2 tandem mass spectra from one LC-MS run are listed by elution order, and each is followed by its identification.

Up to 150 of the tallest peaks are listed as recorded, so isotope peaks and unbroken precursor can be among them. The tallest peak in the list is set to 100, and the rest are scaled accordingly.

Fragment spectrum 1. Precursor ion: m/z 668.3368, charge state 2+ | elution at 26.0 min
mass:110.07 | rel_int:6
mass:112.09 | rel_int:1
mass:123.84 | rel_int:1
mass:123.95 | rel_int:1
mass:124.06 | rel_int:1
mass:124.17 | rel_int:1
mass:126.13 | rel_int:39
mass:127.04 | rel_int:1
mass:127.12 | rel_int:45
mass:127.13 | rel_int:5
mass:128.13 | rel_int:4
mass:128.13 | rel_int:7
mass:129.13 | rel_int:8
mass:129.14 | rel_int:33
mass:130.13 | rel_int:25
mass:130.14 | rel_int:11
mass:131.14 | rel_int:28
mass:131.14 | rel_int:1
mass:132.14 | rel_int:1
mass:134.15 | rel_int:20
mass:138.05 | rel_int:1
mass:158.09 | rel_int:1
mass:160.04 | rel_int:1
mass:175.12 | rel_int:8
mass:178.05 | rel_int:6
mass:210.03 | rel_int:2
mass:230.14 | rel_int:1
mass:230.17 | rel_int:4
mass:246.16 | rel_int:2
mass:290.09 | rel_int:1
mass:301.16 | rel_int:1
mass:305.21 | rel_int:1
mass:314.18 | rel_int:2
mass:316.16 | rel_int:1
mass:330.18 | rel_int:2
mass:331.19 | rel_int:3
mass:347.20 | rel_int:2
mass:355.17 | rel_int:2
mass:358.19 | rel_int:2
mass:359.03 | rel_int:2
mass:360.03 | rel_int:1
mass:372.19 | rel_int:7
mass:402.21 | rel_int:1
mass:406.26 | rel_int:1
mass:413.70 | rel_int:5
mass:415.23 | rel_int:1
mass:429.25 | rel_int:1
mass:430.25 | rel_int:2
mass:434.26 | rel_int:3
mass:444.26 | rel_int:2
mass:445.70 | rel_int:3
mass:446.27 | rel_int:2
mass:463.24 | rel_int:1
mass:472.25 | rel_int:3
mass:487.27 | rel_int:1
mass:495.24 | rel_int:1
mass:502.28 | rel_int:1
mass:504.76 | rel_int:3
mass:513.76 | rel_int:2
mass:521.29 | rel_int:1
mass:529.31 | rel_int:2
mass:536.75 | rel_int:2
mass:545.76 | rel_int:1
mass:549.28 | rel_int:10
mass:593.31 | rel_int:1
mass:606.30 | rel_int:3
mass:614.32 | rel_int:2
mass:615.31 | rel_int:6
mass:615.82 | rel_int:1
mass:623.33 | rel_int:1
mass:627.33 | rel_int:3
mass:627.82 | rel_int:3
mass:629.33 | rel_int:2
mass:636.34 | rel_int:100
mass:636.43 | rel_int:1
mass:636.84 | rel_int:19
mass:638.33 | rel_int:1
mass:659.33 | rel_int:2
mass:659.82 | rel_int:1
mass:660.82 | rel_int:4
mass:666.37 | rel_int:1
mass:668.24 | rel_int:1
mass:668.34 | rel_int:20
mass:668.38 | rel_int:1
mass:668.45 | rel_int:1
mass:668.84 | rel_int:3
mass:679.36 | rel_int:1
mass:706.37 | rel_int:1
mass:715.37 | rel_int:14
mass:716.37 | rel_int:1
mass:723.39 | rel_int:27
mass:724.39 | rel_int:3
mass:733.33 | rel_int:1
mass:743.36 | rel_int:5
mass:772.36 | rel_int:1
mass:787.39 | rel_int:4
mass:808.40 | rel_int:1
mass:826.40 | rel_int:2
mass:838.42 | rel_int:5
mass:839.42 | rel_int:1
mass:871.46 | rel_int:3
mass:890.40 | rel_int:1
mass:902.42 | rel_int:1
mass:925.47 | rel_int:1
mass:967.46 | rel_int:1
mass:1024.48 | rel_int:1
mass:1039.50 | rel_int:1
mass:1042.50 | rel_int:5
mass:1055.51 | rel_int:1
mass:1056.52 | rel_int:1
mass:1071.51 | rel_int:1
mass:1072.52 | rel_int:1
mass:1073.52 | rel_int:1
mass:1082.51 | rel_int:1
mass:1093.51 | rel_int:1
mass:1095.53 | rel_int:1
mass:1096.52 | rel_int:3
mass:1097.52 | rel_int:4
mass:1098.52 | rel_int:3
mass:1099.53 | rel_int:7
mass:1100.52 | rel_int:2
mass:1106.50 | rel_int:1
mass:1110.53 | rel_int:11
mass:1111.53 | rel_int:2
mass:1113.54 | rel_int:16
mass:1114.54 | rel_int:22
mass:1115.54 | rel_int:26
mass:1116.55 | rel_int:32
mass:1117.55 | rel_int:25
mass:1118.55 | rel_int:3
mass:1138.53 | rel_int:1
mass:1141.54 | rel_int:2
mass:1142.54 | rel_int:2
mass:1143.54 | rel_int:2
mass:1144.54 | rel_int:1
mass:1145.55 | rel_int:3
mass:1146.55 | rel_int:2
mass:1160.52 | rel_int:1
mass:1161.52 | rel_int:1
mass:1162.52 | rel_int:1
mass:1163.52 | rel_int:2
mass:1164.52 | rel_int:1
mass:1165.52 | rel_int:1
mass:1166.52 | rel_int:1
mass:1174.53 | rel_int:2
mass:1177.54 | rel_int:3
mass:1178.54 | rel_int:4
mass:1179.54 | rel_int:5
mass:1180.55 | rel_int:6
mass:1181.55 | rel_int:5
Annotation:
175.12: y1 +R
246.16: y2 +A
347.20: y3 +T
446.27: y4 +V
593.31: y5 +M(ox)
787.39: y7 +GH
902.42: y8 +D
434.26: b1 +(tmtpro)-E
549.28: b2 +D
606.30: b3 +G
743.36: b4 +H
372.19: b4++
890.40: b5 +M(ox)
445.70: b5++
495.24: b6++ +V
545.76: b7++ +T
158.09: y1-NH3
330.18: y3-NH3
429.25: y4-NH3
529.31: y5-CH4SO
666.37: y6-CH4SO
723.39: y7-CH4SO
838.42: y8-CH4SO
826.40: b5-CH4SO
925.47: b6-CH4SO
536.75: b7-H2O++
406.26: a1
521.29: a2
715.37: a4
636.34: prec-CH4SO++
659.33: prec-H2O++
659.82: prec-NH3++
668.34: prec++
110.07: H immonium
112.09: R-NH3 immonium
305.21: tag ion
126.13: reporter ion
127.12: reporter ion
127.13: reporter ion
128.13: reporter ion
128.13: reporter ion
129.13: reporter ion
129.14: reporter ion
130.13: reporter ion
130.14: reporter ion
131.14: reporter ion
131.14: reporter ion
132.14: reporter ion
134.15: reporter ion
636.84: prec-CH4SO++ M+1
668.84: prec++ M+1
716.37: a4 M+1
724.39: y7-CH4SO M+1
839.42: y8-CH4SO M+1
Match: (tmtpro)-EDGHM(ox)VTAR
Probability correct: 0.90
Calculated monoisotopic mass: 1334.6573 Da | Source protein: Mitochondrial amidoxime reducing component 2 (Mtarc2, Q922Q1) | Observed mass: 1334.659 Da | Order not fixed by the main ion series: none

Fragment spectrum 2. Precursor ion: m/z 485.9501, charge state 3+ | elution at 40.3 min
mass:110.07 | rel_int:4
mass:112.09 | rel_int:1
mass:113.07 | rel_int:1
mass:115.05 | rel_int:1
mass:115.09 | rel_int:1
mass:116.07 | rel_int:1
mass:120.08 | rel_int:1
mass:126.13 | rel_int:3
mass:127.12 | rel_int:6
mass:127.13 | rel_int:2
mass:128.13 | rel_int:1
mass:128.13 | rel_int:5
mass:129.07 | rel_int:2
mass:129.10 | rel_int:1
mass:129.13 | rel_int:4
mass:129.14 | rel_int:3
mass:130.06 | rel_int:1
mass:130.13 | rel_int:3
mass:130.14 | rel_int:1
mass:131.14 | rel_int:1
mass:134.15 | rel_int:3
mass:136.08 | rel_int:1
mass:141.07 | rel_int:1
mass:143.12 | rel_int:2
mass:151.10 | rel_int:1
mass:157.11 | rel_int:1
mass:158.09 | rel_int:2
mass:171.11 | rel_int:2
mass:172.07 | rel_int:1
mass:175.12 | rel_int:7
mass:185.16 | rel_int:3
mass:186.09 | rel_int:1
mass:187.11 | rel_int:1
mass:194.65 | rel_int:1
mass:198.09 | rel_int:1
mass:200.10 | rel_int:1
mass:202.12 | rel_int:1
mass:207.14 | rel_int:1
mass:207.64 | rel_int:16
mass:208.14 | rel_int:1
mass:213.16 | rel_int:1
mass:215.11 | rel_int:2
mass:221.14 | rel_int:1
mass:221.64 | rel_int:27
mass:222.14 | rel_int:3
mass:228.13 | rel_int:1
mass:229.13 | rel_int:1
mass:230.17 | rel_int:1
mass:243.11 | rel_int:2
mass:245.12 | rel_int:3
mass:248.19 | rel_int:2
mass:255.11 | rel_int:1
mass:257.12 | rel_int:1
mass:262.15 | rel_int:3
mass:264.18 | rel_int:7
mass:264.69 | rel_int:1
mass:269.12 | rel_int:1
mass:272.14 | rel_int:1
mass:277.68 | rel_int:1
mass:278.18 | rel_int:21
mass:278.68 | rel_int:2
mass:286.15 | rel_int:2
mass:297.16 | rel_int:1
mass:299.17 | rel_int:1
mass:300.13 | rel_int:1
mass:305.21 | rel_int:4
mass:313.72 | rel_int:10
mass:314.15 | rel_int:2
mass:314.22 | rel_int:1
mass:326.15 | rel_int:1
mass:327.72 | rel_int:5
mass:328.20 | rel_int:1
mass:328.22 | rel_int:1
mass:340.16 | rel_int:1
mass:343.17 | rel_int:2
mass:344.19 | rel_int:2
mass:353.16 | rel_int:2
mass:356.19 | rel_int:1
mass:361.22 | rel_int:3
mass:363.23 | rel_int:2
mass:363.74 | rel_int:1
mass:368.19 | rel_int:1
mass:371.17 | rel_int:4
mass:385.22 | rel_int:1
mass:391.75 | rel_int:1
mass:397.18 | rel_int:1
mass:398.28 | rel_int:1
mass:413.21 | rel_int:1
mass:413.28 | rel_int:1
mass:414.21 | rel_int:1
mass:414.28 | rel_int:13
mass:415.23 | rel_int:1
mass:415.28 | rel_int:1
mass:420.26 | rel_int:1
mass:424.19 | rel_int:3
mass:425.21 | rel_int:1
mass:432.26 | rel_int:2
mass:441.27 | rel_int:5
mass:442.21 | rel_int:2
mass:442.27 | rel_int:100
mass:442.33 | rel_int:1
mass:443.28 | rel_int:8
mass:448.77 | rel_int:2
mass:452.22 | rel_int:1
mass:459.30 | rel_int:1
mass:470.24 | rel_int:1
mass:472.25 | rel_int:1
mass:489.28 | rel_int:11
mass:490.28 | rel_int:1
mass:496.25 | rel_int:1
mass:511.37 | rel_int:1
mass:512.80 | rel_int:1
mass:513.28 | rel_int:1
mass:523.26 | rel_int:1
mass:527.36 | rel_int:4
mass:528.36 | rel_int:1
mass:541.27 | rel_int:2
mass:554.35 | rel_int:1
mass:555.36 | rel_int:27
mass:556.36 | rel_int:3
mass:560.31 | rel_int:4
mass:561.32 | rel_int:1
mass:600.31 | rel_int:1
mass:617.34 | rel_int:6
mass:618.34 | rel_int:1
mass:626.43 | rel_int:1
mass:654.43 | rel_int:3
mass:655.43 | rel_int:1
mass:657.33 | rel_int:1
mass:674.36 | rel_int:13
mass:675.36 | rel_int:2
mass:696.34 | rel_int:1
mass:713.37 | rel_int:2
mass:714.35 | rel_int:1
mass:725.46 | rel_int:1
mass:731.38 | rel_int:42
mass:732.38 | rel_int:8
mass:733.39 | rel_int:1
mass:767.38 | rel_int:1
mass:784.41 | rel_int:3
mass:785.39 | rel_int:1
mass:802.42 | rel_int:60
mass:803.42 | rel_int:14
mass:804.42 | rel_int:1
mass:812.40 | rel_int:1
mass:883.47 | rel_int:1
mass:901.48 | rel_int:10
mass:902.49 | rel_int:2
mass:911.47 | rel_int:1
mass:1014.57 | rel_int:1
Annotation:
175.12: y1 +R
262.15: y2 +S
361.22: y3 +V
432.26: y4 +A
489.28: y5 +G
560.31: y6 +A
617.34: y7 +G
674.36: y8 +G
731.38: y9 +G
802.42: y10 +A
901.48: y11 +V
1014.57: y12 +L
442.27: b1 +(tmtpro)-H
221.64: b1++
555.36: b2 +L
278.18: b2++
654.43: b3 +V
327.72: b3++
725.46: b4 +A
363.23: b4++
391.75: b5++ +G
420.26: b6++ +G
448.77: b7++ +G
512.80: b9++ +AG
157.11: y1-H2O
158.09: y1-NH3
245.12: y2-NH3
344.19: y3-NH3
415.23: y4-NH3
472.25: y5-NH3
600.31: y7-NH3
657.33: y8-NH3
713.37: y9-H2O
714.35: y9-NH3
784.41: y10-H2O
785.39: y10-NH3
883.47: y11-H2O
414.28: a1
527.36: a2
626.43: a3
115.05: int GG
129.07: int AG
143.12: int VA-CO
171.11: int VA
172.07: int GGG
185.16: int LV-CO
186.09: int AGG
187.11: int VS
200.10: int AGA
213.16: int LV
228.13: int VAG
243.11: int AGGG
257.12: int GAGA
299.17: int AGAV
110.07: H immonium
112.09: R-NH3 immonium
305.21: tag ion
126.13: reporter ion
127.12: reporter ion
127.13: reporter ion
128.13: reporter ion
128.13: reporter ion
129.13: reporter ion
129.14: reporter ion
130.13: reporter ion
130.14: reporter ion
131.14: reporter ion
134.15: reporter ion
222.14: b1++ M+1
278.68: b2++ M+1
328.22: b3++ M+1
363.74: b4++ M+1
415.28: a1 M+1
443.28: b1 M+1
490.28: y5 M+1
528.36: a2 M+1
556.36: b2 M+1
561.32: y6 M+1
618.34: y7 M+1
655.43: b3 M+1
675.36: y8 M+1
732.38: y9 M+1
733.39: y9 M+2
803.42: y10 M+1
804.42: y10 M+2
902.49: y11 M+1
Match: (tmtpro)-HLVAGGGAGAVSR
Probability correct: 0.99
Calculated monoisotopic mass: 1454.8279 Da | Source protein: Mitochondrial adenyl nucleotide antiporter SLC25A25 (Slc25a25, A2ASZ8) | Observed mass: 1454.828 Da | Order not fixed by the main ion series: none

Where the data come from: Species in the dataset: Acyrthosiphon pisum and Mus musculus. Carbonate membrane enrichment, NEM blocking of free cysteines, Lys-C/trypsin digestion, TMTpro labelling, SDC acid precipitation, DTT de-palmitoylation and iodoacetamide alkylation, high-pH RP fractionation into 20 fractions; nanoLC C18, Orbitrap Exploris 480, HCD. Conditions of this sample: material: tissue membrane protein fraction (pooled TMT mix of six tissues); tmt channels: kidney, heart, brain, liver, brown adipose tissue, white adipose tissue (2 replicates each), tissue mixture; extract: SDC-ACE enriched de-palmitoylated peptides; method: TMTpro labelling, high pH RP fractionation, Orbitrap Exploris 480, HCD; fraction: high pH fraction 04. Enzymatic digestion was performed using trypsin. Ions fragmented via HCD.